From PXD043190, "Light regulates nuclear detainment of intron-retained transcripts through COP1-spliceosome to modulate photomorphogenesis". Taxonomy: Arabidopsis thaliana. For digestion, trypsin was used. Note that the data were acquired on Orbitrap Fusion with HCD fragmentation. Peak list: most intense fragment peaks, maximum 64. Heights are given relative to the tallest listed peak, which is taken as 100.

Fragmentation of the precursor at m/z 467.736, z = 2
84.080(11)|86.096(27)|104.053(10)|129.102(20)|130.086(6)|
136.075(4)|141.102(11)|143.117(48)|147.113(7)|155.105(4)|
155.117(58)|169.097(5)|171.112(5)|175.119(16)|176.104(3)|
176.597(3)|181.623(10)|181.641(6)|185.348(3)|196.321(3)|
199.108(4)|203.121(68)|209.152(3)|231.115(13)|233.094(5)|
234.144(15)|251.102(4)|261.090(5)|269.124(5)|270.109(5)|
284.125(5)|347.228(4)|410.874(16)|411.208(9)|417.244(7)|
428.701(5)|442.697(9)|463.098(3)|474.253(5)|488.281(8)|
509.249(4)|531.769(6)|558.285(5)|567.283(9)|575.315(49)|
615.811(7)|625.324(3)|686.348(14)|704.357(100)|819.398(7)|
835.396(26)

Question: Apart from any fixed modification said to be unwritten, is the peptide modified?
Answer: No, nothing to report.

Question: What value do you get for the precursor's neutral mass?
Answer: Computed: 933.457 Da. Method: (m/z − 1.00728) × 2.

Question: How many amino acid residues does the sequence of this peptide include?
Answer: The peptide is 8 residues long.

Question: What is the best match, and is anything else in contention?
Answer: VMESALER
Match confidence: 99%
Other candidates: none found

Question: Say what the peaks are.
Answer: y1 +R at 175.119; y3 +LE at 417.244; y4 +A at 488.281; y5 +S at 575.315; y6 +E at 704.357; y7 +M at 835.396; b2 +VM at 231.115; y5-NH3 at 558.285; y6-H2O at 686.348; a2 at 203.121; ME-CO internal at 233.094; ME internal at 261.090; imm. L/I at 86.096; imm. M at 104.053

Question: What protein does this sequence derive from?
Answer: Tetratricopeptide repeat (TPR)-like superfamily protein (TRAPPC12, O65669), residues 369 to 376 (shared; other genes: 5).

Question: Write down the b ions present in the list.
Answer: b2.

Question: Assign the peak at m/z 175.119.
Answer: What appears at m/z 175.119 is y1, namely the last residue (R), charge 1+.

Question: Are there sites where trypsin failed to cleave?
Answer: None.